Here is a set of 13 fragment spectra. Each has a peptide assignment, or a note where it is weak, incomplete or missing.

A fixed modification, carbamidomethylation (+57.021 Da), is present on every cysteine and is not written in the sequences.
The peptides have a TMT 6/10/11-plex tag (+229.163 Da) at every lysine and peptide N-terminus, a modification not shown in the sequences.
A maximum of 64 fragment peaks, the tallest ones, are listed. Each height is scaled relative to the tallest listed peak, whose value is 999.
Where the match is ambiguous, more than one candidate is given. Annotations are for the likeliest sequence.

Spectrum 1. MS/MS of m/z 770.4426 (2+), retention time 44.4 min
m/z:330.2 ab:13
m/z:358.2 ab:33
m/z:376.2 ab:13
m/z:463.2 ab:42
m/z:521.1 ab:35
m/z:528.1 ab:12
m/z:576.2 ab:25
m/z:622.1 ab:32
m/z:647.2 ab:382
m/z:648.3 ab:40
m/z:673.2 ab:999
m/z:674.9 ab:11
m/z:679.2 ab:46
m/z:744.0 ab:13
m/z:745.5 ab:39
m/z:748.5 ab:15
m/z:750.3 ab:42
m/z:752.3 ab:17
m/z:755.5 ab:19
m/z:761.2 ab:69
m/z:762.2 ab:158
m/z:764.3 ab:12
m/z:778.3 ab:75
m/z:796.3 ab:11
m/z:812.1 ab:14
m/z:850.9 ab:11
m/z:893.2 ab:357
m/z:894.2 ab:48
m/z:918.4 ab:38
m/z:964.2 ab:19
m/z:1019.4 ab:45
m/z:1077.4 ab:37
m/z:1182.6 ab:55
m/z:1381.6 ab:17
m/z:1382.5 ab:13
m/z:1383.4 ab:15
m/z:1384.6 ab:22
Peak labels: 376.2 = y1, 463.2 = y2, 576.2 = y3, 647.2 = y4, 762.2 = y5, 918.4 = y7, 1019.4 = y8, 1182.6 = y9, 521.1 = b2, 622.1 = b3, 679.2 = b4, 778.3 = b5, 893.2 = b6, 1077.4 = b8, 761.2 = b5-NH3, 750.3 = a5, 648.3 = y4 13C, 894.2 = b6 13C
ID: QYTGVN[+0.9840]AISK 98%
Chemical formula: C63[13C]8H116N14[15N]2O21
Mass error: -0.2 ppm
Bonds covered: 9 of 9
Measured neutral mass: 1538.871 Da
Residues whose order the peaks leave open: none

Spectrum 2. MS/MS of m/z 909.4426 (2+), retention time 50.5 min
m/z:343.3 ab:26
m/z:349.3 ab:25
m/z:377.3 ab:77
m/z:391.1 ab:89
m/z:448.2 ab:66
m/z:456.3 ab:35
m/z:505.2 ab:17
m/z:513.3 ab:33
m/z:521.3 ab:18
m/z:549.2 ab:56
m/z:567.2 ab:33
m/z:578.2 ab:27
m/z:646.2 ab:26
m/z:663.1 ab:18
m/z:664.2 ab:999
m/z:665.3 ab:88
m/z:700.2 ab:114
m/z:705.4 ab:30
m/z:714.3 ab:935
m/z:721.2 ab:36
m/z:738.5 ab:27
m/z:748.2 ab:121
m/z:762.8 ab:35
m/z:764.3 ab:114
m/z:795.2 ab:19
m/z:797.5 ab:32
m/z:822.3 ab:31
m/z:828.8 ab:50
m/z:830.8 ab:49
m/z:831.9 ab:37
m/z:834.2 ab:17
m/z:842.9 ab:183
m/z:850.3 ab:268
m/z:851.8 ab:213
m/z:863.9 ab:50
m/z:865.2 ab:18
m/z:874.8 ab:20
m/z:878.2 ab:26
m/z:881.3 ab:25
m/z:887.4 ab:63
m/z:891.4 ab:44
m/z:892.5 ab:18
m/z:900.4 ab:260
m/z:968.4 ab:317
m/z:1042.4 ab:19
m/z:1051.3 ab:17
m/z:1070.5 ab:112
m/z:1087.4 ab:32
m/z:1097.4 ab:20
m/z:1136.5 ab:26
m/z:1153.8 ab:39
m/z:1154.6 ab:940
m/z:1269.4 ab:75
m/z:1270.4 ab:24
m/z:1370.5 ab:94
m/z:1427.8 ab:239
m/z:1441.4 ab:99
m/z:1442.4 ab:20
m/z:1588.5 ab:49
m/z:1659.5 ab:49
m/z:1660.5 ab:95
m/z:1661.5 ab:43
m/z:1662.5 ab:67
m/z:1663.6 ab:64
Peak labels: 391.1 = y3, 748.2 = y4, 968.4 = y6, 1097.4 = y7, 1154.6 = y8, 1269.4 = y9, 1370.5 = y10, 1441.4 = y11, 377.3 = b1, 448.2 = b2, 549.2 = b3, 664.2 = b4, 850.3 = b6, 1070.5 = b8, 1427.8 = b9, 714.3 = b9²⁺, 842.9 = b11²⁺, 1136.5 = y8-H2O, 646.2 = b4-H2O, 349.3 = a1, 521.3 = a3, 822.3 = a6, 900.4 = p-H2O²⁺, 665.3 = b4 13C, 1270.4 = y9 13C, 1442.4 = y11 13C
ID: FATDGEGYKPCD 99%
Chemical formula: C74[13C]8H122N16[15N]2O26S
Mass error: -0.1 ppm
Bonds covered: 9 of 11
Measured neutral mass: 1816.871 Da
Residues whose order the peaks leave open: G7-Y8, P10-C11

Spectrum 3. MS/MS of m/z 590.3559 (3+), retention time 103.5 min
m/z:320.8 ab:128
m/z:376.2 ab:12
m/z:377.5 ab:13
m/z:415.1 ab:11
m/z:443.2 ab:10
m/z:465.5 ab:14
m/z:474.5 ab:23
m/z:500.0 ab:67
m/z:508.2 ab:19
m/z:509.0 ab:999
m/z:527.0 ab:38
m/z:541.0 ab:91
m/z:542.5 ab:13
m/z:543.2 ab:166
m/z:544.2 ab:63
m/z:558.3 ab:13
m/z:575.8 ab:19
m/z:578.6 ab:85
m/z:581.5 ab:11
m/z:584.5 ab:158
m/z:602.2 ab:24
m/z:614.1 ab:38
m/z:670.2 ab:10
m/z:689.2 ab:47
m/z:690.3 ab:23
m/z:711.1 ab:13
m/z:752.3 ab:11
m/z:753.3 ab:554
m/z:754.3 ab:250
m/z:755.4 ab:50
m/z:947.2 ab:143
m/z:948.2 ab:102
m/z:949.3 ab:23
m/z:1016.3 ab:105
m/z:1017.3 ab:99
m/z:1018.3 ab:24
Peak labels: 602.2 = y5, 689.2 = y6, 1016.3 = y9, 509.0 = y9²⁺, 543.2 = b3, 320.8 = b4²⁺, 753.3 = b5, 541.0 = b8²⁺, 544.2 = b3 13C, 690.3 = y6 13C, 754.3 = b5 13C
ID: ISLPLPT[-18.0106]FSSLNLR 35%; alternatively none of these 65%
Measured neutral mass: 1768.046 Da

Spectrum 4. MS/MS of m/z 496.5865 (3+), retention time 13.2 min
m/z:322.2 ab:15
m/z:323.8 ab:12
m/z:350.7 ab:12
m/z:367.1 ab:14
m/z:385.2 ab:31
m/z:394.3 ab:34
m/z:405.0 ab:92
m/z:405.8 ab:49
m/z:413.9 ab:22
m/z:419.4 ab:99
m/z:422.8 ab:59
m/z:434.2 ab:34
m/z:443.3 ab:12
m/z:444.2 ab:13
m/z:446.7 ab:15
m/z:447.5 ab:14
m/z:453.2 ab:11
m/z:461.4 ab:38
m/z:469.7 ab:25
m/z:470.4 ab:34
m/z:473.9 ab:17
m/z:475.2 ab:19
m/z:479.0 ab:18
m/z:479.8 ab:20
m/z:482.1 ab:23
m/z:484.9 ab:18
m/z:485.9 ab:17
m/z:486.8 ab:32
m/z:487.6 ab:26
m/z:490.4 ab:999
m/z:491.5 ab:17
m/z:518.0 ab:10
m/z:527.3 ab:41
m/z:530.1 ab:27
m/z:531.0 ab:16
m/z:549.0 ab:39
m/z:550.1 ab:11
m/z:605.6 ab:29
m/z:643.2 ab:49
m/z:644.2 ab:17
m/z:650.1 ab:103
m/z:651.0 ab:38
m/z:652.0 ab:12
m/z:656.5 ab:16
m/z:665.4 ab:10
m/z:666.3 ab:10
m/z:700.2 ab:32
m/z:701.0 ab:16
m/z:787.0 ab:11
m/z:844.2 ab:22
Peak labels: 549.0 = y4, 650.1 = y5, 844.2 = y7, 530.1 = b2, 643.2 = b3, 700.2 = b4, 419.4 = b5²⁺, 469.7 = b6²⁺, 405.0 = b8³⁺, 490.4 = p-H2O³⁺, 550.1 = y4 13C, 644.2 = b3 13C, 651.0 = y5 13C, 701.0 = b4 13C
ID: HYLGHTDCVR with an M+1 precursor 99%
Chemical formula: C61[13C]4H100N19[15N]O18S
Bonds covered: 6 of 9
Measured neutral mass: 1486.738 Da (M+1 peak)
Residues whose order the peaks leave open: H1-Y2, D7-C8, V9-R10

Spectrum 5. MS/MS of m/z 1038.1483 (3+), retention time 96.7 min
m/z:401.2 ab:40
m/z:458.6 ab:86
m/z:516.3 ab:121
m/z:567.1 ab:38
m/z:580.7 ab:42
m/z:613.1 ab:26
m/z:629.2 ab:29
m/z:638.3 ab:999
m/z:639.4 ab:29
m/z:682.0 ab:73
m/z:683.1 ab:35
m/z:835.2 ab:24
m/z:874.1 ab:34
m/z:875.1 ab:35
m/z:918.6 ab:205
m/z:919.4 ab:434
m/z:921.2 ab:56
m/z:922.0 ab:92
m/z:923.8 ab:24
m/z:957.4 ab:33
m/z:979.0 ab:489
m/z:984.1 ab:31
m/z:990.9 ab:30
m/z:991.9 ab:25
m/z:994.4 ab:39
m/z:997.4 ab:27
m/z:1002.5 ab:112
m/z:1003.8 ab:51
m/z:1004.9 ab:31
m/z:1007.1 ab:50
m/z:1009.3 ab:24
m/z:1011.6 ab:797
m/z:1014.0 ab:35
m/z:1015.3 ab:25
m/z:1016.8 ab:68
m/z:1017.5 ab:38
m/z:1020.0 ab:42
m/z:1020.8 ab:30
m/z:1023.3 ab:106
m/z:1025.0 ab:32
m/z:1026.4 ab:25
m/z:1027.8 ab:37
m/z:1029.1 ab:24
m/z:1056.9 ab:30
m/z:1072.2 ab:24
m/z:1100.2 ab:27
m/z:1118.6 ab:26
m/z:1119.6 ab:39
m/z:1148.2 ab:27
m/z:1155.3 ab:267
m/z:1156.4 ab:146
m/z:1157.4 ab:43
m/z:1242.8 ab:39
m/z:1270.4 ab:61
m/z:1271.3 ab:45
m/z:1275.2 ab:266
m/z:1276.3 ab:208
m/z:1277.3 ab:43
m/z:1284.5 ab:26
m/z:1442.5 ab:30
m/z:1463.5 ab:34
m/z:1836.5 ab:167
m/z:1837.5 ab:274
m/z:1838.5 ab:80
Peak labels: 613.1 = y5, 874.1 = y8, 1155.3 = y11, 1442.5 = y14, 1836.5 = y18, 919.4 = y18²⁺, 629.2 = b3, 401.2 = b5²⁺, 458.6 = b6²⁺, 516.3 = b7²⁺, 580.7 = b8²⁺, 1275.2 = b9, 638.3 = b9²⁺, 835.2 = b13²⁺, 921.2 = b15²⁺, 979.0 = b16²⁺, 1119.6 = b19²⁺, 1156.4 = y11 13C, 1276.3 = b9 13C
ID: WRGGDDDEDPPLSGDDPLAGGFGFSFR with an M+1 precursor 99%
Chemical formula: C135[13C]4H196N35[15N]O46
Bonds covered: 11 of 26
Measured neutral mass: 3111.423 Da (M+1 peak)
Residues whose order the peaks leave open: W1-G3, G4-D5, P10-S13, G14-D15, P17-A19, G20-F22, G23-R27

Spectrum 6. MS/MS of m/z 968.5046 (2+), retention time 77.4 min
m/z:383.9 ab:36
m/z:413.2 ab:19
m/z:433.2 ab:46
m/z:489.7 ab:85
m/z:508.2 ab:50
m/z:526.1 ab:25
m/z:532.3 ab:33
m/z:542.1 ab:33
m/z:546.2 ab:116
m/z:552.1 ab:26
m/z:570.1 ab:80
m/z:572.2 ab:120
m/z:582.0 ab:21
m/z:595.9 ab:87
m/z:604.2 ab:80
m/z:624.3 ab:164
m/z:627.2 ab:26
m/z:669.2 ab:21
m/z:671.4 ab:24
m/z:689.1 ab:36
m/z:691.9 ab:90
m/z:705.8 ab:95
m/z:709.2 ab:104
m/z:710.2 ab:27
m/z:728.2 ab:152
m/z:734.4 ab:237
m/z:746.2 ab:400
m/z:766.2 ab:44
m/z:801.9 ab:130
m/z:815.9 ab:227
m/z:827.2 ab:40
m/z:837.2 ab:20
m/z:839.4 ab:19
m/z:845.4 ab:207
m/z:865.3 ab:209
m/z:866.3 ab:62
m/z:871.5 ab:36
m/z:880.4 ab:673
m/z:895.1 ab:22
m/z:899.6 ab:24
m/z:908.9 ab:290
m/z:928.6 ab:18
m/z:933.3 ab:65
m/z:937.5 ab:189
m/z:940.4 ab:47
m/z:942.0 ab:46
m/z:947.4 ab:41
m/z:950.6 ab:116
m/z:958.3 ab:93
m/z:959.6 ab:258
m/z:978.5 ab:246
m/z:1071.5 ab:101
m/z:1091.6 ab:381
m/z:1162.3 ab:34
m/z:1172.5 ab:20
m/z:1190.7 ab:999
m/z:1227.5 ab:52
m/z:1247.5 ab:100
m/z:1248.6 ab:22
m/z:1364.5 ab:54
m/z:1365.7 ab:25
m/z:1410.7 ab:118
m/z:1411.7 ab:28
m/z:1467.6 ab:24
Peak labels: 526.1 = y5, 689.1 = y6, 746.2 = y7, 845.4 = y8, 958.3 = y9, 1071.5 = y10, 1227.5 = y12, 1364.5 = y13, 572.2 = b3, 709.2 = b4, 766.2 = b5, 865.3 = b6, 978.5 = b7, 1091.6 = b8, 546.2 = b8²⁺, 1190.7 = b9, 595.9 = b9²⁺, 1247.5 = b10, 624.3 = b10²⁺, 1410.7 = b11, 705.8 = b11²⁺, 1467.6 = b12, 734.4 = b12²⁺, 815.9 = b13²⁺, 880.4 = b14²⁺, 908.9 = b15²⁺, 508.2 = y5-H2O, 728.2 = y7-H2O, 827.2 = y8-H2O, 940.4 = y9-H2O, 1172.5 = b9-H2O, 950.6 = a7, 959.6 = p-H2O²⁺, 710.2 = b4 13C, 866.3 = b6 13C, 1248.6 = b10 13C, 1365.7 = y13 13C, 1411.7 = b11 13C
ID: NLDHGVLLVGYGYEGT 99%
Chemical formula: C85[13C]4H135N20[15N]O27
Mass error: +0.3 ppm
Bonds covered: 13 of 15
Measured neutral mass: 1934.995 Da
Residues whose order the peaks leave open: N1-D3

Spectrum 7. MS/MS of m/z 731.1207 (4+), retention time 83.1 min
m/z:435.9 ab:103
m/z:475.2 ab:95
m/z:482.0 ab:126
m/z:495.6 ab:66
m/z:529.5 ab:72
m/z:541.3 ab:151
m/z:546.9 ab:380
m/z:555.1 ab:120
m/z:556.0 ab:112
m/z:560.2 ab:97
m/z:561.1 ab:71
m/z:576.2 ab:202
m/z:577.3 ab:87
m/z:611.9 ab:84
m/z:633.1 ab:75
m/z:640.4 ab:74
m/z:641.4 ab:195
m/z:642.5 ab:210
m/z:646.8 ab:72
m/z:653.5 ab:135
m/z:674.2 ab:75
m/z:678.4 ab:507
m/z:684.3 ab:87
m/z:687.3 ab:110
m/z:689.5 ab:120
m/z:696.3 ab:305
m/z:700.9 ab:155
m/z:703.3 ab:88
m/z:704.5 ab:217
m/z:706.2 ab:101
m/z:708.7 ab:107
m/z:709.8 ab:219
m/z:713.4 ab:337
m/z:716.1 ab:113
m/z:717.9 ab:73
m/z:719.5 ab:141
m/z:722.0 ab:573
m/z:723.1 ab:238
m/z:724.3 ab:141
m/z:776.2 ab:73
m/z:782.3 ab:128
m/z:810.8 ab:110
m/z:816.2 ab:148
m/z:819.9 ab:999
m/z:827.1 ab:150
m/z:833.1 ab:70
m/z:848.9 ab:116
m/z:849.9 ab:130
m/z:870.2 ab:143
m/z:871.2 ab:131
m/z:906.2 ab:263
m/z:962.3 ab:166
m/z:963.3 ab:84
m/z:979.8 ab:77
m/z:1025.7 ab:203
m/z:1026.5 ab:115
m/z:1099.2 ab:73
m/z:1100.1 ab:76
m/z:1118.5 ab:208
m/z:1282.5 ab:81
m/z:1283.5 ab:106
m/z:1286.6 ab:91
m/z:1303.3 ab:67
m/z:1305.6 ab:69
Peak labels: 475.2 = y4, 576.2 = y5, 870.2 = y7, 1282.5 = y11, 848.9 = y13²⁺, 906.2 = y14²⁺, 979.8 = y15²⁺, 653.5 = y15³⁺, 696.3 = y16³⁺, 833.1 = b5, 962.3 = b6, 819.9 = b10²⁺, 1025.7 = b14²⁺, 706.2 = y6-NH3, 577.3 = y5 13C, 963.3 = b6 13C
ID: TPEFEEFNGKPDSLFFTDGQR with an M+2 precursor 95%
Chemical formula: C127[13C]8H197N29[15N]2O41
Bonds covered: 8 of 20
Measured neutral mass: 2920.454 Da (M+2 peak)
Residues whose order the peaks leave open: T1-E5, G9-K10, P11-L14, D18-R21

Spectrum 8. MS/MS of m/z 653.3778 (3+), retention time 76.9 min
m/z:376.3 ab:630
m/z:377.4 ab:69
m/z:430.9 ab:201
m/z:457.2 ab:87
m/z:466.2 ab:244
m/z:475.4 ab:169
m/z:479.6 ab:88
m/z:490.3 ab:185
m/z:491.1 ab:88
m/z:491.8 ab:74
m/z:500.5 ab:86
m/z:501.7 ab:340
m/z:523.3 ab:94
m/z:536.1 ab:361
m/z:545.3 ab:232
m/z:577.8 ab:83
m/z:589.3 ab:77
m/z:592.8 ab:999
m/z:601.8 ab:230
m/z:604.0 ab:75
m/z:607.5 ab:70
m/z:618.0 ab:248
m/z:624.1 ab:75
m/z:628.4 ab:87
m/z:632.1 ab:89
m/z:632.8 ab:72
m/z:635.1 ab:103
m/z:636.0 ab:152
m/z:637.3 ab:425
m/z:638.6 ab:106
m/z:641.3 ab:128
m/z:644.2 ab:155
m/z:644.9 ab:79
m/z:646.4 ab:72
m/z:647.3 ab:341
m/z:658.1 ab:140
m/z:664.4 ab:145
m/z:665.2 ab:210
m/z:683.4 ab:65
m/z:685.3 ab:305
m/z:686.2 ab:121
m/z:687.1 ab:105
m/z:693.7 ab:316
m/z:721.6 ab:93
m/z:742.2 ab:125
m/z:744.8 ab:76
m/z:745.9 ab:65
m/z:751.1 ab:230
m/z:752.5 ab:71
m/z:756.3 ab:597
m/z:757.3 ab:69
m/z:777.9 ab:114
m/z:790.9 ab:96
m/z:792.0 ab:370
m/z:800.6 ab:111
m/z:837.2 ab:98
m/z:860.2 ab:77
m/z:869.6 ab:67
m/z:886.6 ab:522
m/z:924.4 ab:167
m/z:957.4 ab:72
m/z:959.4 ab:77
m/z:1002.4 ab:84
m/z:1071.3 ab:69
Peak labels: 376.3 = y1, 475.4 = y2, 685.3 = y4, 756.3 = y5, 869.6 = y6, 658.1 = b4, 860.2 = b6, 466.2 = b7²⁺, 1002.4 = b8, 501.7 = b8²⁺, 545.3 = b9²⁺, 601.8 = b10²⁺, 637.3 = b11²⁺, 742.2 = b13²⁺, 792.0 = b14²⁺, 641.3 = b4-NH3, 536.1 = b9-H2O²⁺, 592.8 = b10-H2O²⁺, 628.4 = b11-H2O²⁺, 457.2 = y2-H2O or b7-H2O²⁺, 647.3 = p-H2O³⁺, 377.4 = y1 13C, 686.2 = y4 13C
ID: SQNVMAAASIAN[-17.0265]IVK 75%; alternatively none of these 25%
Measured neutral mass: 1957.112 Da

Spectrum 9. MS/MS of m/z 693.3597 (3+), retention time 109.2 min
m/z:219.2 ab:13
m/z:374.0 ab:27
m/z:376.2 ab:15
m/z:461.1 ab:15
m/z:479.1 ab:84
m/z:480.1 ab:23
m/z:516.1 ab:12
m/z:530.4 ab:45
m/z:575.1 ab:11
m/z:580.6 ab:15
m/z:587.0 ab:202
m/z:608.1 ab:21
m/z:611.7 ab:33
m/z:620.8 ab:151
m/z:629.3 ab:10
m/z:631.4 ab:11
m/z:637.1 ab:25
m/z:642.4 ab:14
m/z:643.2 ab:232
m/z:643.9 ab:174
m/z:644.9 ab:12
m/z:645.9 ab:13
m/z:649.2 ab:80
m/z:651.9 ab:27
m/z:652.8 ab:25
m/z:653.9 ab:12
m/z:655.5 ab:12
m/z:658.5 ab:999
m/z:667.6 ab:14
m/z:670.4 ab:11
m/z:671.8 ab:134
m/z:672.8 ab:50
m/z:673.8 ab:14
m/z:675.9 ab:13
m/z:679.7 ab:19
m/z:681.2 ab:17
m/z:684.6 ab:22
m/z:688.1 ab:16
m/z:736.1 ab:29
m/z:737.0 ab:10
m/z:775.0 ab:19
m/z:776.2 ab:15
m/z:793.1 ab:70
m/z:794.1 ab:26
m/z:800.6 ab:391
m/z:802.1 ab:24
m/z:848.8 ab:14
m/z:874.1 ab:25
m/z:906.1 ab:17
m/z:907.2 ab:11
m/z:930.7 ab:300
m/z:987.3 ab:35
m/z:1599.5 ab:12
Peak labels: 479.1 = y4, 608.1 = y5, 736.1 = y6, 793.1 = y7, 802.1 = b6, 530.4 = b8²⁺, 587.0 = b9²⁺, 643.2 = b10²⁺, 671.8 = b11²⁺, 800.6 = b13²⁺, 930.7 = b15²⁺, 987.3 = b16²⁺, 658.5 = b16³⁺, 480.1 = y4 13C, 737.0 = y6 13C, 794.1 = y7 13C
ID: DASVAEAWLLGQEPYLS 90%
Chemical formula: C92[13C]4H145N20[15N]O30
Mass error: +0.1 ppm
Bonds covered: 9 of 16
Measured neutral mass: 2077.057 Da
Residues whose order the peaks leave open: D1-E6, A7-W8, P14-Y15

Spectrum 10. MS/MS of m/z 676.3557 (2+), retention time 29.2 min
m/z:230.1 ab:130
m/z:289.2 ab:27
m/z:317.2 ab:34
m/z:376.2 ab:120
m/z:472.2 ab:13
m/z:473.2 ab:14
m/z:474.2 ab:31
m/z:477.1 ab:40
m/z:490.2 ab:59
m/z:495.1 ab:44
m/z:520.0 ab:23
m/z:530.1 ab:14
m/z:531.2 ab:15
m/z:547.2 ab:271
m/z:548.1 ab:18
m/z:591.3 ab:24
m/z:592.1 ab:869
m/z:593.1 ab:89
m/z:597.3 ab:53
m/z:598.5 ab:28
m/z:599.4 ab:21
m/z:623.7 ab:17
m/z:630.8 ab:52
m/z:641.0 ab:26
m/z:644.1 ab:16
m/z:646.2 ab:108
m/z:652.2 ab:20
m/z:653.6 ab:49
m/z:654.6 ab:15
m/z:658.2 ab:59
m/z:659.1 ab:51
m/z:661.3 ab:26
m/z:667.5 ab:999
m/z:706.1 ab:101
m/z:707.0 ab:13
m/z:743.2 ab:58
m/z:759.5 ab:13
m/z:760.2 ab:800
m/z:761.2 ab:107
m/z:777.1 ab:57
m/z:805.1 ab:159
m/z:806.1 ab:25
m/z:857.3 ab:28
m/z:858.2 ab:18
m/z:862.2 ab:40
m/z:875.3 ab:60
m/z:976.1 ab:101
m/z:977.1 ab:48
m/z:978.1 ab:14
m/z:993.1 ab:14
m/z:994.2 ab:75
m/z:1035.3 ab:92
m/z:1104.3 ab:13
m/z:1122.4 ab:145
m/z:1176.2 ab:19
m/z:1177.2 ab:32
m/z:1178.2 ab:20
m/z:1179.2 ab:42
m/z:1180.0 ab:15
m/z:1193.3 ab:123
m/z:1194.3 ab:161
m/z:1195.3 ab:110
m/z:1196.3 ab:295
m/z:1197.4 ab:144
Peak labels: 376.2 = y1, 490.2 = y2, 547.2 = y3, 646.2 = y4, 760.2 = y5, 875.3 = y6, 1035.3 = y7, 477.1 = b2, 592.1 = b3, 706.1 = b4, 805.1 = b5, 862.2 = b6, 976.1 = b7, 743.2 = y5-NH3, 857.3 = y6-H2O, 777.1 = a5, 667.5 = p-H2O²⁺, 548.1 = y3 13C, 593.1 = b3 13C, 707.0 = b4 13C, 761.2 = y5 13C, 806.1 = b5 13C, 977.1 = b7 13C
ID: SCN[+0.9840]NVGNK 75%; alternatively SCNN[+0.9840]VGNK 25%
The doubt is over which residue is modified.
Measured neutral mass: 1350.697 Da

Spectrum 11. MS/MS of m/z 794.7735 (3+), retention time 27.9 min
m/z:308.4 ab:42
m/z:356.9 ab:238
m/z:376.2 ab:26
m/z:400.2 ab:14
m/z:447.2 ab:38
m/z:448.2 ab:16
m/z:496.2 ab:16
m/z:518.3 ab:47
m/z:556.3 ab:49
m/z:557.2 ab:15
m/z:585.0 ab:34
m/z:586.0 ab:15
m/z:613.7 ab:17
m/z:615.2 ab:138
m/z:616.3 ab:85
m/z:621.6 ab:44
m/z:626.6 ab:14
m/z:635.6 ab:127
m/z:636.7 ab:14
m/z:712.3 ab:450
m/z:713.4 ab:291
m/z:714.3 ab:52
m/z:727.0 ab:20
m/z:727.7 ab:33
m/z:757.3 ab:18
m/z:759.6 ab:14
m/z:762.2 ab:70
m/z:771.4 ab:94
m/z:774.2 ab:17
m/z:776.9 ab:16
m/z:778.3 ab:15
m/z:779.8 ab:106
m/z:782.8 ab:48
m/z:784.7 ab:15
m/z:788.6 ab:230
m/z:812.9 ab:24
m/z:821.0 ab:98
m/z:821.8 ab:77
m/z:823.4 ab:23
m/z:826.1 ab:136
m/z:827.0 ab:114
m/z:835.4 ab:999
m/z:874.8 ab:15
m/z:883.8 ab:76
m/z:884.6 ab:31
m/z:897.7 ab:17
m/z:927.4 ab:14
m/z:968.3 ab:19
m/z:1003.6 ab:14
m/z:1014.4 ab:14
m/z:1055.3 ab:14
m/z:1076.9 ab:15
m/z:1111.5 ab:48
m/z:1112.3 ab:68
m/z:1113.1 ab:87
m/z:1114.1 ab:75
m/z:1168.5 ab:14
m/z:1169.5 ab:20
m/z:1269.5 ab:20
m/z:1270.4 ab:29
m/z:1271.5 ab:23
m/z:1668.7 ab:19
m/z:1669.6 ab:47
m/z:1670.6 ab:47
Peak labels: 376.2 = y1, 447.2 = y2, 518.3 = y3, 615.2 = y4, 308.4 = y4²⁺, 712.3 = y5, 356.9 = y5²⁺, 1111.5 = y9, 556.3 = y9²⁺, 771.4 = b5, 585.0 = b9²⁺, 1269.5 = b10, 635.6 = b10²⁺, 727.7 = b12²⁺, 835.4 = b14²⁺, 823.4 = y6-NH3, 826.1 = b14-H2O²⁺, 448.2 = y2 13C
ID: NSRPSSPVNTPSSQPPAAK with an M+2 precursor 70%; alternatively N[+0.9840]SRPSSPVNTPSSQPPAAK with an M+1 precursor 25%
Either deamidation, or the instrument picked a heavier isotope.
Measured neutral mass: 2381.299 Da (M+2 peak)

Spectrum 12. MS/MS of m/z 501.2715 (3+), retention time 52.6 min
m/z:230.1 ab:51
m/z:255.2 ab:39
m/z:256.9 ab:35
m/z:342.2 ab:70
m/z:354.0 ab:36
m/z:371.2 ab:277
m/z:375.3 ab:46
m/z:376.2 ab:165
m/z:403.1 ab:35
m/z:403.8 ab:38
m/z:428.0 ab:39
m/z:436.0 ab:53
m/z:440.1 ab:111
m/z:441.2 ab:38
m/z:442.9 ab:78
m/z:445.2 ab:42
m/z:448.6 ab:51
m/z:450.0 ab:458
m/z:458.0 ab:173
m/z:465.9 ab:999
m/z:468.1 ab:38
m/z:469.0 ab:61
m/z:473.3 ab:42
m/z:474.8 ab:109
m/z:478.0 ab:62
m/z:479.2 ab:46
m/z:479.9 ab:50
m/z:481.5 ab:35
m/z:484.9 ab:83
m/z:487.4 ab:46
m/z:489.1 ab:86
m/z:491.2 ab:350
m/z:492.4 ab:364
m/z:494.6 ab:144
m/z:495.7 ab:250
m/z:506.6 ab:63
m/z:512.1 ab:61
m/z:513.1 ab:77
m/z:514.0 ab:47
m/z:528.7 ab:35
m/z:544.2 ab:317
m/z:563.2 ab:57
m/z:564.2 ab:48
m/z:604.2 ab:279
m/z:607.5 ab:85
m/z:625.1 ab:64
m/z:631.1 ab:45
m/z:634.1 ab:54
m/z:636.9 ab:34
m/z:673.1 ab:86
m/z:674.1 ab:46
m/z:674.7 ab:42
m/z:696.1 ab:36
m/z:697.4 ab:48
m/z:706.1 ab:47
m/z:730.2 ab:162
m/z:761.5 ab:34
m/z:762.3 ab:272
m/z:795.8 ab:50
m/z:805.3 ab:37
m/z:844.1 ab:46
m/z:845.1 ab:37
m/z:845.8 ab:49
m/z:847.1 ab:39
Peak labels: 375.3 = y3, 805.3 = b5, 607.5 = b9²⁺ or b3
ID: GCCVVALHSLR with an M+1 precursor 35%; alternatively none of these 65%
Measured neutral mass: 1500.793 Da (M+1 peak)

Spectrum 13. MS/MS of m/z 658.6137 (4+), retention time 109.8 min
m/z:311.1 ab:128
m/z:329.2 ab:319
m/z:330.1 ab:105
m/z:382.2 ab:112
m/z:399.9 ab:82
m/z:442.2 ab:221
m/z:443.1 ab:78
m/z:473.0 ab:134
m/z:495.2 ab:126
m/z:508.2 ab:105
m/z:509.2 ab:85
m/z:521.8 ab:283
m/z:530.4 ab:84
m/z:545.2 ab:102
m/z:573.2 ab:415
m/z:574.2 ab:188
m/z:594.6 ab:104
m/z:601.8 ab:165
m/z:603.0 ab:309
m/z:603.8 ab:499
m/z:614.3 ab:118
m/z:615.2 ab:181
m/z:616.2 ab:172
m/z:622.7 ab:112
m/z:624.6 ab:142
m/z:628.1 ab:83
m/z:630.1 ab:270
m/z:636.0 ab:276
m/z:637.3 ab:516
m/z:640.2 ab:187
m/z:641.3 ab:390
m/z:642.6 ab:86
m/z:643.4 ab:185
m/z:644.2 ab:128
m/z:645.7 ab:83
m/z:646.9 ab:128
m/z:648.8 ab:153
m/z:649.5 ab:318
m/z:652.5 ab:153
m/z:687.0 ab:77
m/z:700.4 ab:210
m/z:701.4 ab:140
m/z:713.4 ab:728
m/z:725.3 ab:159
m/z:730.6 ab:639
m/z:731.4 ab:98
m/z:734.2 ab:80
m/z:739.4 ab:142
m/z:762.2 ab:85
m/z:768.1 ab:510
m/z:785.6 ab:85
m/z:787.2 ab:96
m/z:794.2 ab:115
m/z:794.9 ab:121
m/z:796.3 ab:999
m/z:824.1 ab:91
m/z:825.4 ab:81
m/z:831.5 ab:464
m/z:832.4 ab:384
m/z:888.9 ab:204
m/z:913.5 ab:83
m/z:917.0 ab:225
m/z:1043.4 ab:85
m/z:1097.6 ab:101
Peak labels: 442.2 = y4, 725.3 = y7, 713.4 = y13²⁺, 794.9 = y14²⁺, 573.2 = b3, 913.5 = b6, 311.1 = y3-H2O, 329.2 = y3 or b1, 443.1 = y4 13C, 574.2 = b3 13C
ID: VMIPQDEYPEINFVGLLIGPR with an M+2 precursor 75%; alternatively none of these 25%
Measured neutral mass: 2630.426 Da (M+2 peak)

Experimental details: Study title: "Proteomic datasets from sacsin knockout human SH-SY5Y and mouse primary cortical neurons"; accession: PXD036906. The sample is from Mus musculus. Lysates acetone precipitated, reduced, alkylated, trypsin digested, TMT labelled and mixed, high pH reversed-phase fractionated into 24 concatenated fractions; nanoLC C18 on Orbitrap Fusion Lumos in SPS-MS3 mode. Proteolysis was carried out with trypsin. MS/MS fragmentation: CID. MS2 resolution: low (0.5 m/z tolerance).